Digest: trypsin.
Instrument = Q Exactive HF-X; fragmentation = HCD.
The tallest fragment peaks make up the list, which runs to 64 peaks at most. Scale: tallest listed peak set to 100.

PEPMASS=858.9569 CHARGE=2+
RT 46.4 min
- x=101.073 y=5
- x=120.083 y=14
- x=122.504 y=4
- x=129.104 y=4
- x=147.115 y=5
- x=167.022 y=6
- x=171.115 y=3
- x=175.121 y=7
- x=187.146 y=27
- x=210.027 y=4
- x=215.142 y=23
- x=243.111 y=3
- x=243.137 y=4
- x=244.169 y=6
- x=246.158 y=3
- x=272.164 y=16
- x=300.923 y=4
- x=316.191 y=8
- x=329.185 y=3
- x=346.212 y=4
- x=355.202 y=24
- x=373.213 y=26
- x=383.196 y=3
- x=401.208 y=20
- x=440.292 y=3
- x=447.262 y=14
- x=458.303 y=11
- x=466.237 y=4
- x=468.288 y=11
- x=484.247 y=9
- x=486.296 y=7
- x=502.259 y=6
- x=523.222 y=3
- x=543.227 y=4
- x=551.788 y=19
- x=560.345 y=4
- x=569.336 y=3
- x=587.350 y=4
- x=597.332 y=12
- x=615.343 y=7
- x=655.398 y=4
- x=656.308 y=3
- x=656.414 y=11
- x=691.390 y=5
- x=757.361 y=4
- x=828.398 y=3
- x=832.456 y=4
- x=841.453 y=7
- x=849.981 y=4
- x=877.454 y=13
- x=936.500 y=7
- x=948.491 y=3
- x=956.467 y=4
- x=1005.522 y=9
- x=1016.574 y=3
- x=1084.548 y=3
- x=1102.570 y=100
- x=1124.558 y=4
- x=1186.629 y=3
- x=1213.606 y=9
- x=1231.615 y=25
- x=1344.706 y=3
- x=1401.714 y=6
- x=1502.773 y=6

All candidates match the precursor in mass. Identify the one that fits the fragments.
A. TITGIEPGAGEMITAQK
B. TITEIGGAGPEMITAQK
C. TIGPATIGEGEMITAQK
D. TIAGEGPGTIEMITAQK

Choice A (TITGIEPGAGEMITAQK).

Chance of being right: 99%
Fragment ions:
mz,ion
147.115,y1 +K
346.212,y3 +AQ
447.262,y4 +T
560.345,y5 +I
691.390,y6 +M
877.454,y8 +GE
948.491,y9 +A
1005.522,y10 +G
1102.570,y11 +P
551.788,y11++
1231.615,y12 +E
1344.706,y13 +I
1401.714,y14 +G
1502.773,y15 +T
215.142,b2 +TI
316.191,b3 +T
373.213,b4 +G
486.296,b5 +I
615.343,b6 +E
129.104,y1-H2O
329.185,y3-NH3
466.237,y9-NH3++
1084.548,y11-H2O
1213.606,y12-H2O
355.202,b4-H2O
468.288,b5-H2O
597.332,b6-H2O
187.146,a2
458.303,a5
587.350,a6
171.115,int GI
243.137,int IE
272.164,int ITG
401.208,int TGIE
543.227,int PGAGEM
101.073,Q immonium